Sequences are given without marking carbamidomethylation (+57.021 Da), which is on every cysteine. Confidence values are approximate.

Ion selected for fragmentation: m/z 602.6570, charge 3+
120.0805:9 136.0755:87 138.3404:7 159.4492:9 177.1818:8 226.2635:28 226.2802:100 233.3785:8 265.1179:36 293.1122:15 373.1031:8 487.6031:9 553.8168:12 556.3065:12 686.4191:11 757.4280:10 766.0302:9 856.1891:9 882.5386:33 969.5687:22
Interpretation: YEFFLHSPVLQGQLK
Certainty: probable
Also possible: n/a
Molecular formula: C87H128N20O22
Monoisotopic mass: 1804.9512 Da
Precursor error: -1.1 ppm
Matched intensity: 56%
Bonds covered: 5 of 14
Peak labels: 136.0755 [imm. Y], 265.1179 [a2], 882.5386 [y8], 969.5687 [y9], 293.1122 [b2], 553.8168 [y10++], 556.3065 [y5-NH3], 686.4191 [y6], 757.4280 [y13++], 120.0805 [imm. F]

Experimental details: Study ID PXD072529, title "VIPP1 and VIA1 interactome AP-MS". Organisms in this study: Synechocystis sp. PCC 6803 and Chlamydomonas reinhardtii. Sample conditions: extract: co-immunoprecipitation eluate, in-gel trypsin digest. enzyme=trypsin. For these spectra the fragmentation method was HCD.